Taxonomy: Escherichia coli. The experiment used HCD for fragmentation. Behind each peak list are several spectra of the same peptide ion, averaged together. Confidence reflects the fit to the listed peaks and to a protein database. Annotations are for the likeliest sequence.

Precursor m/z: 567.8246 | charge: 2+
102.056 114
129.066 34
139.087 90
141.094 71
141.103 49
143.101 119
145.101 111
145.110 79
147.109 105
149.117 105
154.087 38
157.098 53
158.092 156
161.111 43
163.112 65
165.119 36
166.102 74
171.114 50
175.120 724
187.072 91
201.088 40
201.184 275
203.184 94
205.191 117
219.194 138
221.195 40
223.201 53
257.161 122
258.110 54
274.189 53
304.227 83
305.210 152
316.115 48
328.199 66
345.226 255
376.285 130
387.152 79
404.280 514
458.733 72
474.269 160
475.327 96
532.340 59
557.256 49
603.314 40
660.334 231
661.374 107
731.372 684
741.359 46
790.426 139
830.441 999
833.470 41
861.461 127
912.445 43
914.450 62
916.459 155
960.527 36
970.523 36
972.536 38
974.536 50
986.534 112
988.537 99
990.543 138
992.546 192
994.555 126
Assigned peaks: 175.120 -> y(1)+ +R, 274.189 -> y(2)+ +V, 345.226 -> y(3)+ +A, 474.269 -> y(4)+ +E, 603.314 -> y(5)+ +E, 660.334 -> y(6)+ +G, 731.372 -> y(7)+ +A, 404.280 -> b(1)+ +(itraq8)-V, 475.327 -> b(2)+ +A, 532.340 -> b(3)+ +G, 661.374 -> b(4)+ +E, 790.426 -> b(5)+ +E, 861.461 -> b(6)+ +A, 960.527 -> b(7)+ +V, 158.092 -> y(1)-NH3+, 257.161 -> y(2)-NH3+, 328.199 -> y(3)-NH3+, 376.285 -> a(1)+, 833.470 -> a(6)+, 129.066 -> int AG, 171.114 -> int AV, 187.072 -> int GE, 201.088 -> int EA, 258.110 -> int AGE, 316.115 -> int GEE, 387.152 -> int AGEE, 102.056 -> E immonium, 305.210 -> whole tag
Leading candidate: (itraq8)-VAGEEAVR - 0.99
Theoretical neutral mass: 1133.6347 Da | Share of listed intensity explained: 52% | Cleavages seen: 7 of 7 | From protein: Small ribosomal subunit protein bS1 (rpsA, P0AG67) | Protein positions: 400-407 | Species: Escherichia coli